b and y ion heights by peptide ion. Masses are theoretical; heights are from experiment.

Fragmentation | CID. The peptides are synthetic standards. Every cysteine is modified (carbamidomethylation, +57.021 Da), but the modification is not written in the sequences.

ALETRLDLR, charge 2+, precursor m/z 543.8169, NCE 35
mass=175.119;height=3 <y1+>
mass=185.128;height=1 <b2+>
mass=286.164;height=1 <b5++>
mass=288.203;height=78 <y2+>
mass=314.171;height=1 <b3+>
mass=387.235;height=6 <y6++>
mass=400.219;height=1 <b7++>
mass=403.230;height=1 <y3+>
mass=415.219;height=1 <b4+>
mass=451.756;height=1 <y7++>
mass=456.761;height=1 <b8++>
mass=508.298;height=1 <y8++>
mass=516.314;height=1 <y4+>
mass=571.320;height=1 <b5+>
mass=672.415;height=1 <y5+>
mass=684.404;height=1 <b6+>
mass=773.463;height=1 <y6+>
mass=799.431;height=100 <b7+>
mass=902.505;height=1 <y7+>
mass=912.515;height=1 <b8+>

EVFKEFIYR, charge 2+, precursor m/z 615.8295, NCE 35
mass=175.119;height=1 <y1+>
mass=229.118;height=7 <b2+>
mass=299.671;height=1 <y4++>
mass=338.182;height=15 <y2+>
mass=376.187;height=3 <b3+>
mass=428.240;height=14 <y6++>
mass=451.266;height=13 <y3+>
mass=501.774;height=92 <y7++>
mass=504.282;height=3 <b4+>
mass=528.774;height=1 <b8++>
mass=551.308;height=25 <y8++>
mass=598.335;height=70 <y4+>
mass=633.324;height=6 <b5+>
mass=727.377;height=100 <y5+>
mass=780.393;height=2 <b6+>
mass=855.472;height=33 <y6+>
mass=893.477;height=2 <b7+>
mass=1002.541;height=30 <y7+>
mass=1056.540;height=3 <b8+>
mass=1101.609;height=1 <y8+>

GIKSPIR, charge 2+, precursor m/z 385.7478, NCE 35
mass=171.113;height=7 <b2+>
mass=175.119;height=16 <y1+>
mass=193.624;height=1 <b4++>
mass=242.150;height=1 <b5++>
mass=288.203;height=2 <y2+>
mass=299.208;height=5 <b3+>
mass=300.695;height=79 <y5++>
mass=357.237;height=6 <y6++>
mass=385.256;height=1 <y3+>
mass=386.240;height=1 <b4+>
mass=472.288;height=100 <y4+>
mass=483.293;height=1 <b5+>
mass=596.377;height=3 <b6+>
mass=600.383;height=42 <y5+>

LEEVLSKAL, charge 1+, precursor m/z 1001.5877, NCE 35
mass=331.234;height=4 <y3+>
mass=372.177;height=5 <b3+>
mass=418.266;height=7 <y4+>
mass=471.245;height=11 <b4+>
mass=531.350;height=5 <y5+>
mass=584.329;height=17 <b5+>
mass=630.419;height=5 <y6+>
mass=671.361;height=18 <b6+>
mass=759.461;height=8 <y7+>
mass=799.456;height=21 <b7+>
mass=870.493;height=100 <b8+>
mass=888.504;height=2 <y8+>

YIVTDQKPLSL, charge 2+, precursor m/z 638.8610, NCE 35
mass=219.134;height=7 <y2+>
mass=277.155;height=57 <b2+>
mass=279.186;height=1 <y5++>
mass=332.218;height=1 <y3+>
mass=343.216;height=1 <y6++>
mass=376.223;height=24 <b3+>
mass=400.729;height=1 <y7++>
mass=429.271;height=23 <y4+>
mass=451.253;height=2 <y8++>
mass=473.256;height=3 <b8++>
mass=477.271;height=12 <b4+>
mass=500.787;height=33 <y9++>
mass=529.798;height=2 <b9++>
mass=557.329;height=24 <y10++>
mass=557.366;height=24 <y5+>
mass=573.314;height=14 <b10++>
mass=592.298;height=18 <b5+>
mass=685.424;height=31 <y6+>
mass=720.356;height=19 <b6+>
mass=800.451;height=33 <y7+>
mass=848.451;height=20 <b7+>
mass=901.499;height=89 <y8+>
mass=945.504;height=1 <b8+>
mass=1000.567;height=100 <y9+>
mass=1058.588;height=20 <b9+>
mass=1113.651;height=1 <y10+>
mass=1145.620;height=3 <b10+>

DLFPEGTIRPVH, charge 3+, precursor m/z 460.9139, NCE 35
mass=156.077;height=2 <y1+>
mass=176.603;height=1 <y3++>
mass=229.118;height=29 <b2+>
mass=254.653;height=1 <y4++>
mass=255.145;height=1 <y2+>
mass=311.195;height=1 <y5++>
mass=352.198;height=1 <y3+>
mass=376.187;height=25 <b3+>
mass=454.751;height=1 <y8++>
mass=473.239;height=1 <b4+>
mass=503.277;height=100 <y9++>
mass=508.299;height=1 <y4+>
mass=515.272;height=1 <b9++>
mass=563.798;height=1 <b10++>
mass=576.812;height=78 <y10++>
mass=602.282;height=1 <b5+>
mass=613.332;height=1 <b11++>
mass=621.383;height=1 <y5+>
mass=633.354;height=1 <y11++>
mass=659.304;height=1 <b6+>
mass=722.431;height=1 <y6+>
mass=760.351;height=1 <b7+>
mass=779.452;height=1 <y7+>
mass=873.435;height=1 <b8+>
mass=908.495;height=1 <y8+>
mass=1005.548;height=1 <y9+>

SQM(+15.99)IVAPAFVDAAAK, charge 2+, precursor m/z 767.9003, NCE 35
mass=216.098;height=1 <b2+>
mass=218.150;height=1 <y2+>
mass=289.187;height=1 <y3+>
mass=360.224;height=6 <y4+>
mass=361.198;height=1 <y7++>
mass=363.133;height=12 <b3+>
mass=445.243;height=1 <y9++>
mass=475.251;height=4 <y5+>
mass=476.217;height=19 <b4+>
mass=530.295;height=2 <y11++>
mass=574.320;height=3 <y6+>
mass=575.286;height=30 <b5+>
mass=646.323;height=33 <b6+>
mass=660.355;height=34 <y13++>
mass=721.388;height=3 <y7+>
mass=724.384;height=2 <y14++>
mass=743.376;height=2 <b7+>
mass=792.425;height=2 <y8+>
mass=814.413;height=2 <b8+>
mass=889.478;height=100 <y9+>
mass=960.515;height=98 <y10+>
mass=961.481;height=40 <b9+>
mass=1059.583;height=59 <y11+>
mass=1060.550;height=29 <b10+>
mass=1172.667;height=16 <y12+>
mass=1175.577;height=1 <b11+>
mass=1246.614;height=1 <b12+>
mass=1317.651;height=1 <b13+>
mass=1319.703;height=6 <y13+>
mass=1388.688;height=1 <b14+>

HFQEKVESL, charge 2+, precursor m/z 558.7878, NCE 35
mass=219.134;height=22 <y2+>
mass=285.135;height=100 <b2+>
mass=288.174;height=1 <y5++>
mass=335.669;height=3 <b5++>
mass=348.177;height=6 <y3+>
mass=352.695;height=1 <y6++>
mass=385.203;height=11 <b6++>
mass=413.193;height=13 <b3+>
mass=416.724;height=1 <y7++>
mass=447.245;height=5 <y4+>
mass=449.725;height=83 <b7++>
mass=490.258;height=11 <y8++>
mass=493.241;height=55 <b8++>
mass=542.236;height=50 <b4+>
mass=575.340;height=13 <y5+>
mass=670.331;height=30 <b5+>
mass=704.383;height=27 <y6+>
mass=769.399;height=29 <b6+>
mass=832.441;height=86 <y7+>
mass=898.442;height=42 <b7+>
mass=979.509;height=62 <y8+>
mass=985.474;height=1 <b8+>

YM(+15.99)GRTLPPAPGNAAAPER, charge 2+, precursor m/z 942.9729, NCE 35
mass=311.106;height=1 <b2+>
mass=368.127;height=1 <b3+>
mass=401.214;height=9 <y3+>
mass=472.251;height=4 <y4+>
mass=502.255;height=1 <b9++>
mass=524.229;height=7 <b4+>
mass=543.289;height=4 <y5+>
mass=574.296;height=10 <y12++>
mass=579.292;height=4 <b11++>
mass=614.326;height=9 <y6+>
mass=625.276;height=8 <b5+>
mass=636.314;height=2 <b12++>
mass=681.362;height=4 <y14++>
mass=707.351;height=4 <b14++>
mass=728.369;height=5 <y7+>
mass=738.360;height=28 <b6+>
mass=742.869;height=4 <b15++>
mass=759.413;height=5 <y15++>
mass=785.390;height=3 <y8+>
mass=787.924;height=34 <y16++>
mass=835.413;height=15 <b7+>
mass=855.917;height=6 <b17++>
mass=861.441;height=7 <y17++>
mass=882.443;height=34 <y9+>
mass=932.466;height=1 <b8+>
mass=953.480;height=4 <y10+>
mass=1003.503;height=14 <b9+>
mass=1050.533;height=10 <y11+>
mass=1147.585;height=100 <y12+>
mass=1157.577;height=3 <b11+>
mass=1260.670;height=19 <y13+>
mass=1271.620;height=4 <b12+>
mass=1342.657;height=4 <b13+>
mass=1361.717;height=22 <y14+>
mass=1413.694;height=4 <b14+>
mass=1484.731;height=21 <b15+>
mass=1517.818;height=1 <y15+>
mass=1574.840;height=1 <y16+>
mass=1581.784;height=1 <b16+>
mass=1710.827;height=24 <b17+>
mass=1721.875;height=1 <y17+>

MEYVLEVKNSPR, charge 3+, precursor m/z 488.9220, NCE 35
mass=175.119;height=1 <y1+>
mass=180.106;height=1 <y3++>
mass=237.127;height=1 <y4++>
mass=261.090;height=14 <b2+>
mass=272.172;height=1 <y2+>
mass=301.174;height=1 <y5++>
mass=350.709;height=9 <y6++>
mass=359.204;height=1 <y3+>
mass=415.230;height=2 <y7++>
mass=424.154;height=3 <b3+>
mass=471.772;height=6 <y8++>
mass=473.247;height=11 <y4+>
mass=496.760;height=1 <b8++>
mass=521.306;height=9 <y9++>
mass=523.222;height=1 <b4+>
mass=597.297;height=1 <b10++>
mass=601.342;height=1 <y5+>
mass=602.838;height=100 <y10++>
mass=636.306;height=1 <b5+>
mass=645.824;height=1 <b11++>
mass=667.359;height=45 <y11++>
mass=700.410;height=1 <y6+>
mass=765.349;height=2 <b6+>
mass=829.453;height=1 <y7+>
mass=864.417;height=1 <b7+>
mass=942.537;height=1 <y8+>
mass=992.512;height=1 <b8+>